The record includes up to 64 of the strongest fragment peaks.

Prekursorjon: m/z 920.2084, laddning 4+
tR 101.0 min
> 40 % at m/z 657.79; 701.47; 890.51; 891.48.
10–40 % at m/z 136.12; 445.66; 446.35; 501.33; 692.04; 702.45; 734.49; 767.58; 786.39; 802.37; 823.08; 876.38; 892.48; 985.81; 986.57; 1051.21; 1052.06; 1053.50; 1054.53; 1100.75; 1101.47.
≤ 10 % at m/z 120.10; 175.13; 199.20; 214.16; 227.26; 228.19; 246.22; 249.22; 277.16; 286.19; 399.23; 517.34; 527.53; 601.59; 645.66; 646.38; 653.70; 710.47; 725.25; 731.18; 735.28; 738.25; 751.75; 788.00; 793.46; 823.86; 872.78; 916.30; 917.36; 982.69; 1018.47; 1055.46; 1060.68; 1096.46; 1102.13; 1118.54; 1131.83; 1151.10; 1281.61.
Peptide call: none found

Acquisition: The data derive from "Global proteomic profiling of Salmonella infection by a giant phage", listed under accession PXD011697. Conditions of this sample: organism: Salmonella enterica serovar Typhimurium; material: cells; medium: M9CA medium with glucose. Proteolysis was carried out with trypsin. The spectra were recorded on Orbitrap Fusion Lumos. The fragment scans are low resolution (about ±0.5 m/z).